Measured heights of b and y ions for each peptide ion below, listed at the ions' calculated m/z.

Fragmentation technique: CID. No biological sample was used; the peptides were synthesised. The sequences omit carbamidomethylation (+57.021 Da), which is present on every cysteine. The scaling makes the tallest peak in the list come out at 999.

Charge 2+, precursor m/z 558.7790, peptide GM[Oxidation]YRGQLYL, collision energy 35
* 295.165(200) [y2+]
* 408.249(30) [y3+]
* 411.700(30) [b7++]
* 456.751(30) [y7++]
* 493.232(999) [b8++]
* 524.229(30) [b4+]
* 530.268(20) [y8++]
* 536.308(60) [y4+]
* 709.309(70) [b6+]
* 822.393(350) [b7+]
* 912.494(20) [y7+]
* 985.456(60) [b8+]

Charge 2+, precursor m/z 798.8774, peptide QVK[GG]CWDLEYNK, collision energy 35
* 261.156(100) [y2+]
* 424.219(460) [y3+]
* 470.272(120) [b3+]
* 553.262(380) [y4+]
* 564.245(20) [y8++]
* 587.271(10) [b8++]
* 630.303(20) [b4+]
* 666.346(450) [y5+]
* 668.803(40) [b9++]
* 685.314(849) [y9++]
* 725.825(60) [b10++]
* 734.848(100) [y10++]
* 781.373(999) [y6+]
* 816.382(20) [b5+]
* 931.409(50) [b6+]
* 967.452(330) [y7+]
* 1044.493(30) [b7+]
* 1127.483(629) [y8+]
* 1173.536(70) [b8+]
* 1336.599(40) [b9+]
* 1369.620(140) [y9+]
* 1450.642(20) [b10+]

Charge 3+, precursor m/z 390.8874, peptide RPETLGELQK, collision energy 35
* 147.113(40) [y1+]
* 242.629(80) [b4++]
* 254.161(230) [b2+]
* 259.153(10) [y4++]
* 275.171(30) [y2+]
* 287.663(270) [y5++]
* 299.171(430) [b5++]
* 327.682(160) [b6++]
* 344.205(190) [y6++]
* 383.204(70) [b3+]
* 448.745(80) [b8++]
* 459.251(140) [y8++]
* 484.251(390) [b4+]
* 512.775(200) [b9++]
* 517.298(80) [y4+]
* 574.320(999) [y5+]
* 597.336(150) [b5+]
* 654.357(10) [b6+]
* 687.404(40) [y6+]
* 783.400(10) [b7+]

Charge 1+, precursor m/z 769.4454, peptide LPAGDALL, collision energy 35
* 282.181(30) [b3+]
* 339.203(50) [b4+]
* 454.230(310) [b5+]
* 488.271(10) [y5+]
* 525.267(669) [b6+]
* 559.309(20) [y6+]
* 638.351(999) [b7+]
* 656.361(410) [y7+]

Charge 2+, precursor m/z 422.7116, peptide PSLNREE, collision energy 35
* 148.060(40) [y1+]
* 185.092(300) [b2+]
* 277.103(10) [y2+]
* 284.664(30) [b5++]
* 298.176(50) [b3+]
* 330.669(20) [y5++]
* 349.185(360) [b6++]
* 374.185(40) [y6++]
* 412.219(40) [b4+]
* 433.204(80) [y3+]
* 547.247(529) [y4+]
* 568.320(60) [b5+]
* 660.331(999) [y5+]
* 697.363(60) [b6+]
* 747.363(889) [y6+]

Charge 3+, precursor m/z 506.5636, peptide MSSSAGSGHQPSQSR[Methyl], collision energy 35
* 219.080(120) [b2+]
* 294.659(20) [y5++]
* 306.112(20) [b3+]
* 358.688(20) [y6++]
* 393.144(40) [b4+]
* 404.225(10) [y3+]
* 427.217(20) [y7++]
* 455.728(70) [y8++]
* 464.181(80) [b5+]
* 465.690(70) [b10++]
* 491.257(40) [y4+]
* 499.244(60) [y9++]
* 521.202(20) [b6+]
* 527.755(669) [y10++]
* 563.273(210) [y11++]
* 588.310(130) [y5+]
* 606.789(230) [y12++]
* 608.234(10) [b7+]
* 621.762(20) [b13++]
* 650.305(709) [y13++]
* 693.821(999) [y14++]
* 716.369(20) [y6+]
* 802.315(10) [b9+]

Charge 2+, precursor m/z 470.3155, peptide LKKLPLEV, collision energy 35
* 242.186(180) [b2+]
* 247.129(50) [y2+]
* 347.255(40) [b6++]
* 360.213(20) [y3+]
* 370.281(130) [b3+]
* 411.776(999) [b7++]
* 413.773(230) [y7++]
* 457.266(460) [y4+]
* 483.365(280) [b4+]
* 570.350(240) [y5+]
* 580.418(40) [b5+]
* 693.502(210) [b6+]
* 698.445(749) [y6+]
* 822.545(90) [b7+]
* 826.540(60) [y7+]

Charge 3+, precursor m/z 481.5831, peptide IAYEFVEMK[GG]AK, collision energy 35
* 147.113(40) [y1+]
* 185.128(160) [b2+]
* 218.150(100) [y2+]
* 230.648(20) [y3++]
* 296.168(120) [y4++]
* 348.192(40) [b3+]
* 360.689(170) [y5++]
* 410.223(150) [y6++]
* 460.288(300) [y3+]
* 548.279(60) [y8++]
* 591.328(679) [y4+]
* 613.300(190) [b9++]
* 624.303(390) [b5+]
* 629.810(999) [y9++]
* 648.818(40) [b10++]
* 665.329(629) [y10++]
* 720.371(440) [y5+]
* 723.371(170) [b6+]
* 819.439(10) [y6+]
* 852.414(130) [b7+]
* 966.508(30) [y7+]